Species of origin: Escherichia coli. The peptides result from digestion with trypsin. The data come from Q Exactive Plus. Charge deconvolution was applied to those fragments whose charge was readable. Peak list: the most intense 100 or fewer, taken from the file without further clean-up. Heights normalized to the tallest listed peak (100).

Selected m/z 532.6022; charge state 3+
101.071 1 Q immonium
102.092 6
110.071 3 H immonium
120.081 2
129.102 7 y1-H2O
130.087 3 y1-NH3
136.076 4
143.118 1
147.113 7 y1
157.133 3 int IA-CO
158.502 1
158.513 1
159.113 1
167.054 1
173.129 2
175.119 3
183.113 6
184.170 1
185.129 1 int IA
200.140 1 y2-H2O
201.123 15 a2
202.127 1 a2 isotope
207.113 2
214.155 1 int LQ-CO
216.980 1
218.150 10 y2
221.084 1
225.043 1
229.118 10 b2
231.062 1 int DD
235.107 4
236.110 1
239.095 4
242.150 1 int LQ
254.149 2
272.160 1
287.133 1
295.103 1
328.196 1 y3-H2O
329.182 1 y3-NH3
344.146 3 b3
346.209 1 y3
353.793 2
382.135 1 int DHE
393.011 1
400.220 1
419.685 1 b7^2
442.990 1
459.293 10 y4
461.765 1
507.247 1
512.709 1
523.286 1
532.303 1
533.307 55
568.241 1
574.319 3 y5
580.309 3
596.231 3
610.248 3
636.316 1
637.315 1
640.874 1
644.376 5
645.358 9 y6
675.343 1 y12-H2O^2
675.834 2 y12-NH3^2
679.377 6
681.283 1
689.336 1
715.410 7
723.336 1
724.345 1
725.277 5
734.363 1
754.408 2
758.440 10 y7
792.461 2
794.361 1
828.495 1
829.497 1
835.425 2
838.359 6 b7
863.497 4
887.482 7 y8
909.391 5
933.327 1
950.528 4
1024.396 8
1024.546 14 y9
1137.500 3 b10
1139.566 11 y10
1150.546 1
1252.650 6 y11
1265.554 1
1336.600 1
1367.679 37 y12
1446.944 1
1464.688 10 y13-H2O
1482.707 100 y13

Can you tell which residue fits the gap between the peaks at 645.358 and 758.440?
The gap equals 113.082 and corresponds to leucine or isoleucine (L/I), which has a residue mass of 113.084.

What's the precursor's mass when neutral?
Subtract 1.00728 from the m/z and multiply the result by 3: 1594.785 Da.

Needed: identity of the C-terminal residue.
Lysine, written K.

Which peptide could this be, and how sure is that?
1. IDDIDHEIADLQAK (99%)